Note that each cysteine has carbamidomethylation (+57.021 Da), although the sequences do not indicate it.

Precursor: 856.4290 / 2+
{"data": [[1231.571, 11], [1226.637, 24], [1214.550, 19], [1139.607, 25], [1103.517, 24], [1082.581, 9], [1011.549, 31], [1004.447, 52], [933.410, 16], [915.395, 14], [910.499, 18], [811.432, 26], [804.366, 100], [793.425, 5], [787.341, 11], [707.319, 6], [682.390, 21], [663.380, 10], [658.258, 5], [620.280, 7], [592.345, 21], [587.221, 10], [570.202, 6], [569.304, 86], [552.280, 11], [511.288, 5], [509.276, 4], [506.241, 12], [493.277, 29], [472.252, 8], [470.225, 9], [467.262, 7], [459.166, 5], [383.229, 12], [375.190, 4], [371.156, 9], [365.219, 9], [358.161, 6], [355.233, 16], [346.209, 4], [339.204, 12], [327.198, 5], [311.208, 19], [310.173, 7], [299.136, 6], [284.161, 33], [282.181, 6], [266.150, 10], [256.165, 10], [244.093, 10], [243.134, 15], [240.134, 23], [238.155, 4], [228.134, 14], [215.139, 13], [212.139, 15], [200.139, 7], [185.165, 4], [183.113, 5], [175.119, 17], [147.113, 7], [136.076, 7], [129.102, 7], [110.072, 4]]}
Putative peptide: LEDQSGATVELPPAER
Chance of being right: 0.99
Alternatives: n/a
Elemental formula: C72H118N20O28
Mass error: +0.6 ppm
Matched intensity: 33%
Backbone bonds with an ion: 12 of 15
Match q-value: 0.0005
Observed mass: 1710.843 Da
Order not shown by the fragments: L1-E2, P13-E15
Peaks accounted for:
y1: 175.119
y4: 472.252
y5: 569.304
y6: 682.390
y7: 811.432
y8: 910.499
y9: 1011.549
y10: 1082.581
y11: 1139.607
y12: 1226.637
b2: 243.134
b3: 358.161
y5-NH3: 552.280
y7-H2O: 793.425
a2: 215.139
int. PPA: 266.150

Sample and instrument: Organisms in this study: Spodoptera frugiperda and Trichoplusia ni. Sample details: strain: Sf21; material: cells; extract: tryptic peptides, high pH reversed-phase prefractionated; method: MaxQuant Andromeda peak list, HCD FTMS. Digestion: trypsin. Multiply charged fragments may be listed at their singly charged m/z, since the data were charge-deconvoluted.